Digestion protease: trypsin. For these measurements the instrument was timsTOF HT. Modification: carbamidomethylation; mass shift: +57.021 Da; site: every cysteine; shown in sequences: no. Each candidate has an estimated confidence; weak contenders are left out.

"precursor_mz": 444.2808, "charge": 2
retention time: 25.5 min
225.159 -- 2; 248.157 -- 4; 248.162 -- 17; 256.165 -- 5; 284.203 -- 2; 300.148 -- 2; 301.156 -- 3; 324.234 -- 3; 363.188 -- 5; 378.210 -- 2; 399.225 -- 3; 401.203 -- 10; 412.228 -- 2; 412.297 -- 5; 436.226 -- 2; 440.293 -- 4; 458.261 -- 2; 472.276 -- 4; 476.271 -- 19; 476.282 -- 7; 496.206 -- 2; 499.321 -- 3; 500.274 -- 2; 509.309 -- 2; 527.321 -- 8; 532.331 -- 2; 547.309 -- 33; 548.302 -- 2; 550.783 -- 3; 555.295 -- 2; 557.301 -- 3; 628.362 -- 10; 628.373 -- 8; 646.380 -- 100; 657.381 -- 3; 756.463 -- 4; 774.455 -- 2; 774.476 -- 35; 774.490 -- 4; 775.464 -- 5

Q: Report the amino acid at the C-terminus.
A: Lysine, K.

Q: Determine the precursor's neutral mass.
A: Neutral mass: 886.547 Da; formula: (m/z − 1.00728) × 2.

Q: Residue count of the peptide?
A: The peptide has 8 residues.

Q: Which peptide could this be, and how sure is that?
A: LKVALDTK
Confidence: 99%
Not ruled out: none close

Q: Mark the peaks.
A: 225.16: b2-NH3, 248.16: y2, 324.23: b3-NH3, 363.19: y3, 399.23: VALD internal, 401.20: ALDT internal, 412.30: b4, 458.26: y4-H2O, 476.27: y4, 547.31: y5, 628.36: y6-H2O, 646.38: y6, 756.46: y7-H2O, 774.48: y7

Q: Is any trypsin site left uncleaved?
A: The peptide has 1, after K2.

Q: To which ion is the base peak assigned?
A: That peak, m/z 646.380, is y6: the last 6 residues (VALDTK), charge 1+.

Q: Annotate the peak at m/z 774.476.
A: m/z 774.476 = y7; the last 7 residues (KVALDTK), charge 1+.

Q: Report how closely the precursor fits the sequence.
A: The calculated value is m/z 444.2817, and the resulting error is -1.9 ppm.